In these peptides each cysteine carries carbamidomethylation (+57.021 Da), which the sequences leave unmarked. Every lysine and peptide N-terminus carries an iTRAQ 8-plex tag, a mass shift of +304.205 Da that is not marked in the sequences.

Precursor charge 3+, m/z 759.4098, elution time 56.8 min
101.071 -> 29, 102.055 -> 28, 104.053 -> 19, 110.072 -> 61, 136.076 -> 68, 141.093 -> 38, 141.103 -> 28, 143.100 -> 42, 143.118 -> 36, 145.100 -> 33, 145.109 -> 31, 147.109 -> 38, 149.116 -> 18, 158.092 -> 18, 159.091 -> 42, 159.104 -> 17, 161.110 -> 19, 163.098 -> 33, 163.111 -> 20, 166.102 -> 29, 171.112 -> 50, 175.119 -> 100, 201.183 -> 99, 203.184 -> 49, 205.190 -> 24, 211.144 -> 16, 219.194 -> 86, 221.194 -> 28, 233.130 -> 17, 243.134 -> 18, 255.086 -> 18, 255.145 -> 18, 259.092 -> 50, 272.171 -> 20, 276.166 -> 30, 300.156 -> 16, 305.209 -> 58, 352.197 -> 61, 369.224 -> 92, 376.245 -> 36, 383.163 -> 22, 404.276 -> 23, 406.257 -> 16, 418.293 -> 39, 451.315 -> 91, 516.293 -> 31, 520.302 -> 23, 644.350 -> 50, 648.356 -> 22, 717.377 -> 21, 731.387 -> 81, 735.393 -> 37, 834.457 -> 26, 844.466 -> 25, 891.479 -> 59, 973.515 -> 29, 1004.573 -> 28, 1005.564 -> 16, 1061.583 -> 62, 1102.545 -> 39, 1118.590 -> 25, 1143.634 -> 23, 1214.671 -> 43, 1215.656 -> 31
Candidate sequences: {"TNQSVGLGIEELSGAFPPR": "99%"}
Modified residues: only the fixed ones
Chemical formula: C93[13C]7H162N27[15N]O32
Calculated mass: 2275.2115 Da
Precursor mass error: -1.7 ppm
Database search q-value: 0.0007
Measured neutral mass: 2275.208 Da
Ion assignments:
101.071,imm(Q)
102.055,imm(E)
158.092,y1-NH3+
175.119,y1+
255.145,y2-NH3+
272.171,y2+
300.156,internal-GIE
352.197,y3-NH3+
369.224,y3+
406.257,b1+
516.293,y4+
520.302,b2+
644.350,y6+
648.356,b3+
717.377,b4-H2O+
731.387,y7+
735.393,b4+
834.457,b5+
844.466,y8+
891.479,b6+
973.515,y9+
1004.573,b7+
1061.583,b8+
1102.545,y10+
1215.656,y11+

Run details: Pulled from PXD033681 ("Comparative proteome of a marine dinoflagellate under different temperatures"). The biological source of the sample is Prorocentrum donghaiense. Protease: trypsin. Note that the data were acquired on Q Exactive with HCD fragmentation.